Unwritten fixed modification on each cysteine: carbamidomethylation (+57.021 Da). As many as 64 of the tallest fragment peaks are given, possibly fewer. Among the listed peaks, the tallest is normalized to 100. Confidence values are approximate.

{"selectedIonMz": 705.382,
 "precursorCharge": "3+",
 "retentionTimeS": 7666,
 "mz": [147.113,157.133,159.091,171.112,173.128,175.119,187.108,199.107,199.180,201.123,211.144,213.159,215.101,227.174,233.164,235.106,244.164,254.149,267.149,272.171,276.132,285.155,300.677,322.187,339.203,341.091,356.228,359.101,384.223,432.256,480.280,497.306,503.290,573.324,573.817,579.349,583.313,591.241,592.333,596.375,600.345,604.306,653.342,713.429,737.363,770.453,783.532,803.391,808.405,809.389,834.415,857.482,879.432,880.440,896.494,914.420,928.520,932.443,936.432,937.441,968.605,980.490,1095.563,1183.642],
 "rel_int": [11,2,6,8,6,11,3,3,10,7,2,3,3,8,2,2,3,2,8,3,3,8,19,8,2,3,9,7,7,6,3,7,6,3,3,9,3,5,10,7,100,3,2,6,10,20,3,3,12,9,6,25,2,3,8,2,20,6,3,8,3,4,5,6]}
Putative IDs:
1) LGNVLVADEFQASGIPASGIR 99%
PTMs: none
Molecular formula: C93H152N26O30
Calculated mass: 2113.1168 Da
Source protein: Unconventional myosin-Ia (MYO1A, Q9UBC5)
Species: Homo sapiens
Order not fixed by the main ion series: L1-G2, A7-Q11, S18-I20
Peak labels: {"175.12": "y1", "432.26": "y4", "503.29": "y5", "600.35": "y6", "300.68": "y6(2+)", "713.43": "y7", "770.45": "y8", "857.48": "y9", "928.52": "y10", "171.11": "b2", "285.16": "b3", "384.22": "b4", "497.31": "b5", "596.38": "b6", "583.31": "y6-NH3", "480.28": "b5-NH3", "579.35": "b6-NH3", "356.23": "a4", "211.14": "int(IP)", "213.16": "int(VL)", "276.13": "int(FQ)", "339.20": "int(GIPA)"}

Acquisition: The biological source of the sample is Homo sapiens. Conditions of this sample: material: colon mucosal biopsy (sigmoid colon); clinical group: healthy; treatment: RNAlater; time: 0 min before stabilization; method: label-free nanoLC-MS/MS, Q Exactive Plus, positive HCD. The protease used was trypsin. Fragmentation was carried out by HCD.